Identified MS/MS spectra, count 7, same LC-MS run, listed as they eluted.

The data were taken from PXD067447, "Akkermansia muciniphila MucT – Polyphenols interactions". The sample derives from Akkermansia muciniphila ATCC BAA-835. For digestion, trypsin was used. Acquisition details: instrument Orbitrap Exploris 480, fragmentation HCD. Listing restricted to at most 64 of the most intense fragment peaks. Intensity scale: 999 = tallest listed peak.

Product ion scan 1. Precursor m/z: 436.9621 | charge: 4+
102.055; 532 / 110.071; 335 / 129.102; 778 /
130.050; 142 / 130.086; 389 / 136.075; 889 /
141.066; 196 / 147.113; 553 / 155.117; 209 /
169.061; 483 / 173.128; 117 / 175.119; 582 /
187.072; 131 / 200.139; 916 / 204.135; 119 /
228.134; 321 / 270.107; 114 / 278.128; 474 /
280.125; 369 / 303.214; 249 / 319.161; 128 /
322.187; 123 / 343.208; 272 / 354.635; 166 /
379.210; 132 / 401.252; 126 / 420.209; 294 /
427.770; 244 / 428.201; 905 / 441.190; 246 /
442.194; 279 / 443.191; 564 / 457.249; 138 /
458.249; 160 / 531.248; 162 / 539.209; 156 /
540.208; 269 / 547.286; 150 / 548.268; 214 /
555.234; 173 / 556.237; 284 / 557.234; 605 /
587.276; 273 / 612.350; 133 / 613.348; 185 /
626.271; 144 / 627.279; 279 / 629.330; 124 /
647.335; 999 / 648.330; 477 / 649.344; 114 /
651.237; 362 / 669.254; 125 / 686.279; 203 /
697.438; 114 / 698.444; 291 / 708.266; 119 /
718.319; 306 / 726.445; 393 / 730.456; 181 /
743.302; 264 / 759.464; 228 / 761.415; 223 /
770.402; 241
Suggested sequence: YGSHHSDSIITEDKR - 90%
Modified residues: none
Elemental formula: C73H113N23O27
Explained intensity: 18%
Bonds covered: 5 of 14
Taxon: Akkermansia muciniphila
Precursor neutral mass: 1743.819 Da
Matched peaks:
102.055	immonium E
110.071	immonium H
136.075	immonium Y
175.119	y1
303.214	y2
547.286	y4
648.330	y5
761.415	y6

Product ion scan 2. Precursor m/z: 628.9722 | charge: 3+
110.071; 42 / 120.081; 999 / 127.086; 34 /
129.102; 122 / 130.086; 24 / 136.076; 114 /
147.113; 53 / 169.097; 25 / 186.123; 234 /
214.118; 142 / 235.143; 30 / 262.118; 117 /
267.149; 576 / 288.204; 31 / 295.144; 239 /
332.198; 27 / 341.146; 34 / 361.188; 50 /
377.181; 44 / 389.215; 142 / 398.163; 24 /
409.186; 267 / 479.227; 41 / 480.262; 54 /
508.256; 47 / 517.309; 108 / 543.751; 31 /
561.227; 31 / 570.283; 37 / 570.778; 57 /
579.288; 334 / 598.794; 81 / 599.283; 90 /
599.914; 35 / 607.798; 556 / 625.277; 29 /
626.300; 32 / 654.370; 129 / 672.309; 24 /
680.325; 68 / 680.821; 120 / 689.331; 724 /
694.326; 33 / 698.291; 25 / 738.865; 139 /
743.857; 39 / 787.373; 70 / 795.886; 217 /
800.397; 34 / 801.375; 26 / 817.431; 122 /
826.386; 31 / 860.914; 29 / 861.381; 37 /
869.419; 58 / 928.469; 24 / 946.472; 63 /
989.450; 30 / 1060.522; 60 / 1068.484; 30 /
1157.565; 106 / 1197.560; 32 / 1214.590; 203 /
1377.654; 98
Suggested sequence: FFNVYGPNEYHKGGQK - 99%
Modified residues: none
Elemental formula: C88H121N23O24
Explained intensity: 92%
Bonds covered: 13 of 15
Taxon: Akkermansia muciniphila
Precursor neutral mass: 1883.895 Da
Matched peaks:
110.071	immonium H
120.081	immonium F
129.102	y1-H2O
130.086	y1-NH3
136.076	immonium Y
147.113	y1
186.123	int. KG
214.118	int. NV
262.118	int. FN
267.149	a2
295.144	b2
341.146	int. PNE
361.188	int. FNV
377.181	int. NVY
389.215	y4
409.186	b3
480.262	a4
508.256	b4
517.309	y5
570.283	y10-H2O^2+
570.778	y10-NH3^2+
579.288	y10^2+
598.794	y11-H2O^2+
599.283	y11-NH3^2+
607.798	y11^2+
654.370	y6
680.325	y12-H2O^2+
680.821	y12-NH3^2+
689.331	y12^2+
738.865	y13^2+
787.373	y14-NH3^2+
795.886	y14^2+
800.397	y7-NH3
817.431	y7
861.381	b15-NH3^2+
869.419	y15^2+
928.469	y8-H2O
946.472	y8
1060.522	y9
1068.484	b9
1157.565	y10
1197.560	y11-NH3
1214.590	y11
1377.654	y12

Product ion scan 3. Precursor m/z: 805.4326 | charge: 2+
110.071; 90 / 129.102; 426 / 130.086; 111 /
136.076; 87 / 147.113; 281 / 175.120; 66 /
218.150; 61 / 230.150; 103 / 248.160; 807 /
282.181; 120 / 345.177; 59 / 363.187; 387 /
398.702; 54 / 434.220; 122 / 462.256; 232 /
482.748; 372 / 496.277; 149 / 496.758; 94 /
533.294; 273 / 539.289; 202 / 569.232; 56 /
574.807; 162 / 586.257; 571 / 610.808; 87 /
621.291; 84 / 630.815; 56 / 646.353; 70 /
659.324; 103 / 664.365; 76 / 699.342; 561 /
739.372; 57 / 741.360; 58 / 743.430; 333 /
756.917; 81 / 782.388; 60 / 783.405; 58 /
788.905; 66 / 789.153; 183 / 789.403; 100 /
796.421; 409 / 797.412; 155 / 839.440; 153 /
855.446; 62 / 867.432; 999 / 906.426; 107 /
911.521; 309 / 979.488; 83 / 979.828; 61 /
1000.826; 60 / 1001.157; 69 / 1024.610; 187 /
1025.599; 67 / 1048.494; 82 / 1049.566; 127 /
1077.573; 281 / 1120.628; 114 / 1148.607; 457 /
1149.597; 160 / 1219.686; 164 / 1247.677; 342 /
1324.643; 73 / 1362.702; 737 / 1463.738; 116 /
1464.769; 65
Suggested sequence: RANEDIPAPLAVDTK - 99%
Modified residues: none
Elemental formula: C69H116N20O24
Explained intensity: 77%
Bonds covered: 10 of 14
Taxon: Akkermansia muciniphila
Precursor neutral mass: 1608.851 Da
Matched peaks:
129.102	y1-H2O
130.086	y1-NH3
147.113	y1
230.150	y2-H2O
248.160	y2
282.181	int. IPA
345.177	y3-H2O
363.187	y3
398.702	b7^2+
434.220	b8^2+
462.256	y4
482.748	b9^2+
496.277	int. PLAVD
533.294	y5
539.289	b10^2+
569.232	b5-NH3
574.807	b11^2+
586.257	b5
699.342	b6
743.430	y7
796.421	precursor-H2O^2+
839.440	a8
867.432	b8
911.521	y9
1024.610	y10
1077.573	b10
1148.607	b11
1219.686	a12
1247.677	b12
1362.702	b13
1463.738	b14

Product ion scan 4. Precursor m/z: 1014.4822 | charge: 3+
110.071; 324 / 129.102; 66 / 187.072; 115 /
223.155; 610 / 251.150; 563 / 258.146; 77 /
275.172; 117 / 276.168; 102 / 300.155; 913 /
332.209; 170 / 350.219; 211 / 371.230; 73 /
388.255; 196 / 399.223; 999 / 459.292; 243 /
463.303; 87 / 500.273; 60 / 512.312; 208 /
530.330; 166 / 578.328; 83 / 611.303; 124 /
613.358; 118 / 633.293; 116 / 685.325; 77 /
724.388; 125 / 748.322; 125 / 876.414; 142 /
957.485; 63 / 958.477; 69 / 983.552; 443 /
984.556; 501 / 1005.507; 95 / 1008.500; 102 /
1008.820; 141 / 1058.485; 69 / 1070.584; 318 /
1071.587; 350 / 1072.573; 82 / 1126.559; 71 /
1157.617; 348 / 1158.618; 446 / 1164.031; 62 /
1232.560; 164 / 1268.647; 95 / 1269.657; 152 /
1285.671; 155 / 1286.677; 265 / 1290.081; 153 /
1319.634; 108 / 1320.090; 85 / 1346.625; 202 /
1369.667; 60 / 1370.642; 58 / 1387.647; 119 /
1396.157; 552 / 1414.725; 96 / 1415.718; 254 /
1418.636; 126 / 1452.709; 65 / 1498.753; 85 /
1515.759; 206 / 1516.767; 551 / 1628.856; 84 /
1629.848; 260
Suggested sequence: HIVIDSNFNIQEFDNELHKDNNETR - 99%
Modified residues: none
Elemental formula: C130H197N39O46
Explained intensity: 32%
Bonds covered: 12 of 24
Taxon: Akkermansia muciniphila
Precursor neutral mass: 3040.425 Da
Matched peaks:
110.071	immonium H
223.155	a2
251.150	b2
276.168	y2
332.209	b3-H2O
350.219	b3
463.303	b4
578.328	b5
633.293	y5
685.325	y11^2+
748.322	y6
876.414	y7
1008.820	precursor-NH3^3+
1058.485	y17^2+
1126.559	y9
1232.560	y20^2+
1290.081	y21^2+
1346.625	y22^2+
1369.667	y11
1387.647	y23-NH3^2+
1396.157	y23^2+
1452.709	y24^2+

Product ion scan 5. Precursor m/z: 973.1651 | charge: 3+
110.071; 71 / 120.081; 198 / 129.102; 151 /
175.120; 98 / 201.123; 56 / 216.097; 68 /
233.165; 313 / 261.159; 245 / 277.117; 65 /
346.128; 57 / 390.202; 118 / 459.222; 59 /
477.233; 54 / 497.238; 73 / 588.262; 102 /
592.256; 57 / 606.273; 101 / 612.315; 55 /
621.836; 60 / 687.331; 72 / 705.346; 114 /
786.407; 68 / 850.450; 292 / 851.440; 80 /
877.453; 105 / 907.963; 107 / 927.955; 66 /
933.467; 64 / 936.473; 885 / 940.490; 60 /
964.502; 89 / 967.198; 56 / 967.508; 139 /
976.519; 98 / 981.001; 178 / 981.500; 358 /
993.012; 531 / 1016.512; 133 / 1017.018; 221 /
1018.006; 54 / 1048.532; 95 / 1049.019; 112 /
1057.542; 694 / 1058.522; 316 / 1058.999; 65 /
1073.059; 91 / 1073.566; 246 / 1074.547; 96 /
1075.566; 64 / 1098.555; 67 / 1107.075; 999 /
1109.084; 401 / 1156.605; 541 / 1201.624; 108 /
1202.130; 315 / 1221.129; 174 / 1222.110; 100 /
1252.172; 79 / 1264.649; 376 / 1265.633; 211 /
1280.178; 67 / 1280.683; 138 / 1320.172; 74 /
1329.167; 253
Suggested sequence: LFESEVVEIGDQTVEIHGIAREAGYR - 99%
Modified residues: none
Elemental formula: C128H201N35O43
Explained intensity: 63%
Bonds covered: 14 of 25
Taxon: Akkermansia muciniphila
Precursor neutral mass: 2916.473 Da
Matched peaks:
110.071	immonium H
120.081	immonium F
175.120	y1
201.123	int. TV
233.165	a2
261.159	b2
277.117	int. FE
346.128	int. ESE
390.202	b3
459.222	b4-H2O
477.233	b4
588.262	b5-H2O
606.273	b5
621.836	y11^2+
687.331	b6-H2O
705.346	b6
786.407	y14^2+
850.450	y15^2+
907.963	y16^2+
927.955	y17-NH3^2+
933.467	b8
936.473	y17^2+
993.012	y18^2+
1048.532	b19^2+
1049.019	y19-NH3^2+
1057.542	y19^2+
1098.555	y20-NH3^2+
1107.075	y20^2+
1156.605	y21^2+
1221.129	y22^2+
1264.649	y23^2+
1320.172	y24-H2O^2+
1329.167	y24^2+

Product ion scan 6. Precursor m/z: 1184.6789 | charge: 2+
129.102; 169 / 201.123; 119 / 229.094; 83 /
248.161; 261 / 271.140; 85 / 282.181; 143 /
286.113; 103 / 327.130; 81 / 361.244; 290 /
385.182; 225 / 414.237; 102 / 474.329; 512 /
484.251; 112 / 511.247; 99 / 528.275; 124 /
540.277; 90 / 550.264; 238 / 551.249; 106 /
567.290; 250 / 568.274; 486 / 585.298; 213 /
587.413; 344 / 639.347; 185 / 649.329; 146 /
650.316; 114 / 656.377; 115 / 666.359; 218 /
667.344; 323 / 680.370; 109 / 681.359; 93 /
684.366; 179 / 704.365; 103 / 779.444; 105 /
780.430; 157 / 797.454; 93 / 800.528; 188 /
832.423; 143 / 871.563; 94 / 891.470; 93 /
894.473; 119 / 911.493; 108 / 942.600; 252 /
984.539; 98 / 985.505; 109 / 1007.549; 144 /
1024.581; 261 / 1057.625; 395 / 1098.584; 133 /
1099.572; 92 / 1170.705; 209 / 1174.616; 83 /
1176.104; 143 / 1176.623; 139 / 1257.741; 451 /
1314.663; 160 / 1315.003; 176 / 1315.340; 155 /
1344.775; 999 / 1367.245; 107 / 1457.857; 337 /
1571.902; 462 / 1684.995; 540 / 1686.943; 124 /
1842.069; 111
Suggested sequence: VTVNNGVLNLSSLDAANVILITK - 99%
Modified residues: none
Elemental formula: C104H182N28O34
Explained intensity: 74%
Bonds covered: 18 of 22
Taxon: Akkermansia muciniphila
Precursor neutral mass: 2367.343 Da
Matched peaks:
129.102	y1-H2O
201.123	b2
229.094	int. NN
248.161	y2
271.140	int. NGV
282.181	b3-H2O
286.113	int. NNG
361.244	y3
385.182	int. VNNG
414.237	b4
474.329	y4
511.247	b5-NH3
528.275	b5
567.290	b6-H2O
568.274	b6-NH3
585.298	b6
587.413	y5
656.377	a7
666.359	b7-H2O
667.344	b7-NH3
684.366	b7
779.444	b8-H2O
780.430	b8-NH3
797.454	b8
800.528	y7
871.563	y8
894.473	b9-NH3
911.493	b9
942.600	y9
1007.549	b10-NH3
1024.581	b10
1057.625	y10
1170.705	y11
1257.741	y12
1344.775	y13
1457.857	y14
1571.902	y15
1684.995	y16

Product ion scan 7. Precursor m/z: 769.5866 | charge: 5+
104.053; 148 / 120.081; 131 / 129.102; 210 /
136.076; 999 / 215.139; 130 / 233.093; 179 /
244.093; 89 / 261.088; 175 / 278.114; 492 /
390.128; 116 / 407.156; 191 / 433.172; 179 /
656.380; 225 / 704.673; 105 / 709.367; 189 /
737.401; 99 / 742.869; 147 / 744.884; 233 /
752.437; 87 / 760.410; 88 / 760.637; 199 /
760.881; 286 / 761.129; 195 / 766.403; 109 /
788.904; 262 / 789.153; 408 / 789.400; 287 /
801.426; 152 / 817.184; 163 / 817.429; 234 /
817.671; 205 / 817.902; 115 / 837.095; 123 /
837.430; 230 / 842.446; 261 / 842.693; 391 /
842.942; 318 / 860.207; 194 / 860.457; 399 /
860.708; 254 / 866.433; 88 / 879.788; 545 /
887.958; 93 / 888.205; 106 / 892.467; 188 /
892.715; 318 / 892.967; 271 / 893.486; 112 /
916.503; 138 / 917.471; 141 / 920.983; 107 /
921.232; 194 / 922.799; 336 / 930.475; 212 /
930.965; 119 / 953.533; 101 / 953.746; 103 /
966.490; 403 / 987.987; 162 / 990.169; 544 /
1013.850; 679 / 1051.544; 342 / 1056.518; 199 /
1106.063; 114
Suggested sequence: YNEATLLAAMEGAGKLVHDEELAAAMSERGLGTPATR - 90%
Modified residues: none
Elemental formula: C163H267N47O56S2
Explained intensity: 51%
Bonds covered: 17 of 36
Taxon: Akkermansia muciniphila
Precursor neutral mass: 3842.897 Da
Matched peaks:
104.053	immonium M
136.076	immonium Y
215.139	int. TL
244.093	int. NE
261.088	b2-NH3
278.114	b2
390.128	b3-NH3
407.156	b3
704.673	y20^3+
709.367	y14^2+
744.884	y15^2+
760.881	b15^2+
801.426	y16^2+
817.429	b16^2+
837.095	y24^3+
837.430	y24^3+ isotope
879.788	y26^3+
922.799	y27^3+
930.475	y18^2+
966.490	y28^3+
987.987	y19^2+
990.169	y29^3+
1013.850	y30^3+
1051.544	y31^3+
1056.518	y20^2+
1106.063	y21^2+